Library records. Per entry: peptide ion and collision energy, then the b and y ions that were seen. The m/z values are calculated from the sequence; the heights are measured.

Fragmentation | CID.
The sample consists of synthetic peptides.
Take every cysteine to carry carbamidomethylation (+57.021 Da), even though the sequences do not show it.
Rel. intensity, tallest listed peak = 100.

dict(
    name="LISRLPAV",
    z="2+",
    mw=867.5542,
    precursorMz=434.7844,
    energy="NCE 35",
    peak_list=[(227.175, 26, "b2"), (286.176, 13, "y3"), (314.207, 1, "b3"), (340.726, 6, "b6²⁺"), (376.245, 16, "b7²⁺"), (378.242, 2, "y7²⁺"), (399.260, 3, "y4"), (470.309, 3, "b4"), (555.361, 2, "y5"), (583.393, 17, "b5"), (642.393, 100, "y6"), (751.482, 11, "b7"), (755.477, 3, "y7")]
)

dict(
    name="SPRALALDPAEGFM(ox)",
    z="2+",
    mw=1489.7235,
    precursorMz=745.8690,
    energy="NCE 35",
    peak_list=[(313.122, 5, "y2"), (341.193, 1, "b3"), (370.143, 8, "y3"), (412.230, 2, "b4"), (499.186, 6, "y4"), (525.314, 15, "b5"), (561.301, 2, "b11²⁺"), (570.223, 2, "y5"), (589.812, 3, "b12²⁺"), (596.352, 12, "b6"), (663.346, 14, "b13²⁺"), (667.276, 78, "y6"), (709.436, 47, "b7"), (782.303, 38, "y7"), (824.462, 100, "b8"), (895.387, 8, "y8"), (921.515, 2, "b9"), (966.424, 13, "y9"), (992.552, 18, "b10"), (1079.508, 2, "y10"), (1121.595, 30, "b11"), (1150.545, 2, "y11"), (1178.616, 10, "b12"), (1325.685, 16, "b13")]
)

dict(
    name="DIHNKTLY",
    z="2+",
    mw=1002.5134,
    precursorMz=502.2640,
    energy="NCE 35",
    peak_list=[(182.081, 12, "y1"), (229.118, 2, "b2"), (295.165, 6, "y2"), (355.185, 3, "b6²⁺"), (366.177, 13, "b3"), (388.208, 100, "y6²⁺"), (396.213, 1, "y3"), (411.727, 35, "b7²⁺"), (444.751, 24, "y7²⁺"), (480.220, 6, "b4"), (524.308, 4, "y4"), (608.315, 10, "b5"), (638.351, 20, "y5"), (709.363, 7, "b6"), (775.410, 10, "y6"), (822.447, 18, "b7")]
)

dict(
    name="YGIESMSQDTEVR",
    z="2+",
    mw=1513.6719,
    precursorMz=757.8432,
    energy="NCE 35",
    peak_list=[(221.092, 2, "b2"), (274.187, 12, "y2"), (334.176, 8, "b3"), (403.230, 12, "y3"), (417.701, 3, "y7²⁺"), (463.219, 17, "b4"), (483.221, 4, "y8²⁺"), (504.278, 23, "y4"), (526.737, 2, "y9²⁺"), (550.251, 10, "b5"), (591.259, 7, "y10²⁺"), (619.305, 31, "y5"), (647.801, 11, "y11²⁺"), (676.312, 6, "y12²⁺"), (681.291, 18, "b6"), (747.363, 11, "y6"), (768.323, 2, "b7"), (834.395, 100, "y7"), (896.382, 9, "b8"), (965.436, 43, "y8"), (1011.409, 11, "b9"), (1052.468, 78, "y9"), (1112.456, 7, "b10"), (1181.510, 34, "y10"), (1241.499, 9, "b11"), (1340.568, 12, "b12"), (1351.616, 1, "y12")]
)

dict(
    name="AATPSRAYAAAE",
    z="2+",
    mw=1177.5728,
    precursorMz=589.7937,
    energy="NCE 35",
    peak_list=[(219.098, 17, "y2"), (244.129, 3, "b3"), (290.135, 7, "y3"), (361.172, 8, "y4"), (445.230, 3, "b9²⁺"), (468.233, 46, "y9²⁺"), (480.749, 34, "b10²⁺"), (516.267, 100, "b11²⁺"), (518.757, 36, "y10²⁺"), (524.235, 7, "y5"), (554.275, 4, "y11²⁺"), (584.315, 2, "b6"), (595.272, 5, "y6"), (655.352, 3, "b7"), (818.416, 18, "b8"), (889.453, 22, "b9"), (935.458, 19, "y9"), (960.490, 46, "b10"), (1031.527, 23, "b11"), (1036.506, 2, "y10")]
)

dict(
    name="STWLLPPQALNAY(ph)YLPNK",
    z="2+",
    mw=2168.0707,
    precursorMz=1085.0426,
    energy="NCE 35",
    peak_list=[(358.208, 6, "y3"), (375.166, 2, "b3"), (471.293, 3, "y4"), (488.250, 7, "b4"), (601.334, 14, "b5"), (634.356, 1, "y5"), (736.353, 1, "y12²⁺"), (784.879, 100, "y13²⁺"), (841.421, 12, "y14²⁺"), (877.386, 2, "y6"), (897.963, 2, "y15²⁺"), (923.499, 2, "b8"), (948.423, 1, "y7"), (991.003, 6, "y16²⁺"), (994.536, 2, "b9"), (1041.527, 2, "y17²⁺"), (1062.466, 5, "y8"), (1107.620, 2, "b10"), (1175.550, 3, "y9"), (1246.587, 4, "y10"), (1374.645, 1, "y11"), (1471.698, 6, "y12"), (1568.751, 84, "y13"), (1681.835, 4, "y14"), (1698.793, 2, "b14"), (1811.877, 6, "b15")]
)

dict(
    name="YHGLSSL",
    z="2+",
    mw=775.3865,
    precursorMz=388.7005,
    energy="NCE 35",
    peak_list=[(132.102, 33, "y1"), (219.134, 35, "y2"), (301.130, 6, "b2"), (306.166, 18, "y3"), (307.169, 3, "y6²⁺"), (323.153, 8, "b6²⁺"), (358.151, 10, "b3"), (419.250, 1, "y4"), (471.235, 32, "b4"), (476.271, 3, "y5"), (558.267, 40, "b5"), (613.330, 1, "y6"), (645.299, 100, "b6")]
)

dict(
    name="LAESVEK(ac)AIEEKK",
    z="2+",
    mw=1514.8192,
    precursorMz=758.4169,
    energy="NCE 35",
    peak_list=[(275.208, 19, "y2"), (314.171, 10, "b3"), (359.211, 2, "y6²⁺"), (400.213, 9, "b7²⁺"), (401.203, 10, "b4"), (404.250, 18, "y3"), (444.263, 4, "y7²⁺"), (500.271, 11, "b5"), (533.293, 54, "y4"), (556.795, 3, "b10²⁺"), (558.319, 11, "y9²⁺"), (601.835, 47, "y10²⁺"), (621.317, 2, "b11²⁺"), (629.314, 8, "b6"), (646.377, 42, "y5"), (666.356, 100, "y11²⁺"), (685.364, 8, "b12²⁺"), (701.875, 40, "y12²⁺"), (717.414, 65, "y6"), (799.420, 14, "b7"), (870.457, 39, "b8"), (887.520, 60, "y7"), (983.541, 22, "b9"), (1016.562, 89, "y8"), (1112.583, 21, "b10"), (1115.631, 20, "y9"), (1202.663, 33, "y10"), (1241.626, 20, "b11"), (1331.705, 12, "y11"), (1369.721, 12, "b12")]
)

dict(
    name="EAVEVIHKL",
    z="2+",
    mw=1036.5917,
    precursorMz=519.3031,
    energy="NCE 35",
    peak_list=[(201.087, 2, "b2"), (260.197, 4, "y2"), (369.729, 1, "y6²⁺"), (397.256, 5, "y3"), (419.263, 6, "y7²⁺"), (429.198, 1, "b4"), (453.756, 8, "b8²⁺"), (454.782, 4, "y8²⁺"), (510.340, 100, "y4"), (609.408, 5, "y5"), (738.451, 7, "y6"), (778.409, 3, "b7"), (837.519, 3, "y7"), (906.504, 1, "b8")]
)

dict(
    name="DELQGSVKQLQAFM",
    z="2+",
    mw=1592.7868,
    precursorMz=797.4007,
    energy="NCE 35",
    peak_list=[(245.077, 2, "b2"), (297.127, 11, "y2"), (358.161, 3, "b3"), (368.164, 6, "y3"), (486.219, 2, "b4"), (496.222, 8, "y4"), (543.241, 2, "b5"), (609.307, 4, "y5"), (613.822, 7, "b11²⁺"), (618.824, 5, "y11²⁺"), (630.273, 3, "b6"), (649.341, 35, "b12²⁺"), (675.366, 5, "y12²⁺"), (722.875, 100, "b13²⁺"), (729.341, 8, "b7"), (737.365, 4, "y6"), (857.436, 1, "b8"), (865.460, 20, "y7"), (964.528, 6, "y8"), (985.495, 6, "b9"), (1051.560, 3, "y9"), (1098.579, 22, "b10"), (1108.582, 12, "y10"), (1226.638, 27, "b11"), (1236.641, 1, "y11"), (1297.675, 26, "b12")]
)

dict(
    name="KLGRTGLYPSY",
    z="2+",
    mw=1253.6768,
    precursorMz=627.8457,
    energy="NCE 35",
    peak_list=[(242.186, 1, "b2"), (269.113, 6, "y2"), (278.682, 1, "b5²⁺"), (366.166, 46, "y3"), (445.266, 3, "b8²⁺"), (455.309, 4, "b4"), (493.793, 15, "b9²⁺"), (529.229, 17, "y4"), (537.309, 28, "b10²⁺"), (556.357, 1, "b5"), (613.378, 2, "b6"), (726.462, 17, "b7"), (800.383, 1, "y7"), (889.525, 100, "b8"), (1013.505, 16, "y9"), (1126.589, 20, "y10")]
)